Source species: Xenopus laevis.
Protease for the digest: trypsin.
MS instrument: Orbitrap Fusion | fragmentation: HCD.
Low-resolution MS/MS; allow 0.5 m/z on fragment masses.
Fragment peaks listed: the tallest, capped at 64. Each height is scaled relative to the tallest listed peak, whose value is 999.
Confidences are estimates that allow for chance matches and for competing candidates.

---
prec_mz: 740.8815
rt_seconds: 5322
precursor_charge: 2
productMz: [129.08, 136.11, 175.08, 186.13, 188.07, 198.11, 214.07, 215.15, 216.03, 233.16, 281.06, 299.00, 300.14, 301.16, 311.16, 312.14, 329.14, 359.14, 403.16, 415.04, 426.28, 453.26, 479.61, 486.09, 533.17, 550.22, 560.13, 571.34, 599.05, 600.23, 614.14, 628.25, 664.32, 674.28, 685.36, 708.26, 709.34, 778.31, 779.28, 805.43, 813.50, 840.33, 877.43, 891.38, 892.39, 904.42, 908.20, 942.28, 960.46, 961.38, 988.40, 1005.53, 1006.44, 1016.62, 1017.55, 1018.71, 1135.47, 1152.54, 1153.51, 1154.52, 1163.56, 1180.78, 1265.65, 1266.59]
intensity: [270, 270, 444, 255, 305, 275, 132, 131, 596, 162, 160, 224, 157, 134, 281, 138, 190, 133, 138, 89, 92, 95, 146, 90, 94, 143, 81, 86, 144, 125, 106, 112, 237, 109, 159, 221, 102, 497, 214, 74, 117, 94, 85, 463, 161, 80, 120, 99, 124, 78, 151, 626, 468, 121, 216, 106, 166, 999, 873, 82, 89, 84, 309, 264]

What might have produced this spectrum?
NTLFNLNNFLDR 0.99

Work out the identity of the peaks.
175.08 y1 | 403.16 y3 | 550.22 y4 | 664.32 y5 | 778.31 y6 | 891.38 y7 | 1005.53 y8 | 1152.54 y9 | 1265.65 y10 | 216.03 b2 | 329.14 b3 | 988.40 y8-NH3 | 1135.47 y9-NH3 | 198.11 b2-H2O | 311.16 b3-H2O | 685.36 b6-H2O | 188.07 a2 | 1163.56 a10 | 779.28 y6 iso1 | 892.39 y7 iso1 | 1006.44 y8 iso1 | 1153.51 y9 iso1 | 1266.59 y10 iso1